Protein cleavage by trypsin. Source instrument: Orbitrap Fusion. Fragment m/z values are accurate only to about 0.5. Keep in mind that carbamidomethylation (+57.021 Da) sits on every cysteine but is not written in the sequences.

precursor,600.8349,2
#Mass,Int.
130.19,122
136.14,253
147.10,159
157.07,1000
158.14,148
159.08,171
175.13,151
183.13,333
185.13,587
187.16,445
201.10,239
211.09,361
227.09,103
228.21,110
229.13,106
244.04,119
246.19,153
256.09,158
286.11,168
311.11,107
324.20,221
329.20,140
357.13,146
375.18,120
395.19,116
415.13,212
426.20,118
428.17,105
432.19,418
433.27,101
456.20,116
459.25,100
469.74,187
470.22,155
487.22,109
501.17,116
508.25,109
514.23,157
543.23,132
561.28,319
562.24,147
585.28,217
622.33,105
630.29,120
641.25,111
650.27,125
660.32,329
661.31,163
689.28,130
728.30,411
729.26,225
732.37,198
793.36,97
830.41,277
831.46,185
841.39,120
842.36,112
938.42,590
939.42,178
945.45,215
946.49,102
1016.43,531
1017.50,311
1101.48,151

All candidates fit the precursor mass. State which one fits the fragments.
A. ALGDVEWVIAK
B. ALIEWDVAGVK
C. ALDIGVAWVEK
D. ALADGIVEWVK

Option D: ALADGIVEWVK.

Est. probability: 99%
Annotated peaks: 147.10 is y1 | 157.07 is a2 | 159.08 is imm. W | 185.13 is b2 | 228.21 is a3 or y2-H2O | 246.19 is y2 | 256.09 is b3 | 428.17 is b5 | 432.19 is y3 | 433.27 is y3 M+1 | 543.23 is y4-H2O | 561.28 is y4 | 562.24 is y4 M+1 | 622.33 is b7-H2O | 660.32 is y5 | 661.31 is y5 M+1 | 830.41 is y7 | 831.46 is y7 M+1 | 945.45 is y8 | 946.49 is y8 M+1 | 1016.43 is y9 | 1017.50 is y9 M+1